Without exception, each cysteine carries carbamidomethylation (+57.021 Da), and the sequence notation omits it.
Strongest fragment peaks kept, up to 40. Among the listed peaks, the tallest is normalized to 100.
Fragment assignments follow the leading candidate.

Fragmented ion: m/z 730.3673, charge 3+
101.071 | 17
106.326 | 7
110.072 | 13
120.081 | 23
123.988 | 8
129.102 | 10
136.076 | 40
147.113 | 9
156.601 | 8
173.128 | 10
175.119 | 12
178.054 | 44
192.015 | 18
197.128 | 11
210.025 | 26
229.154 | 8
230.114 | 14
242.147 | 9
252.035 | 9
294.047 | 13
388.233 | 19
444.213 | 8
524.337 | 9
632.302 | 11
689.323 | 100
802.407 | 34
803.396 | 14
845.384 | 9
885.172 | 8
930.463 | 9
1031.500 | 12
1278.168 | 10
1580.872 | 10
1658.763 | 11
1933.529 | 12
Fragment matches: Q immonium = 101.071; H immonium = 110.072; Y immonium = 136.076; a2 = 173.128; y1 = 175.119; internal TQ = 230.114; y3 = 388.233; y5 = 632.302; y6 = 689.323; y7 = 802.407; b7 = 845.384; y8 = 930.463; y9 = 1031.500
Best hit: SLEQHYSSILTQLGEDVNR (high)
Modifications: none
Elemental formula: C93H149N27O34
Error: +1.8 ppm
Cleavages seen: 8 of 18
Residues the ladder does not order: S1-S7, S8-L10, E15-D16, V17-N18

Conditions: Proteins were digested with trypsin. MS used: Orbitrap Fusion. Charge deconvolution was applied to those fragments whose charge was readable.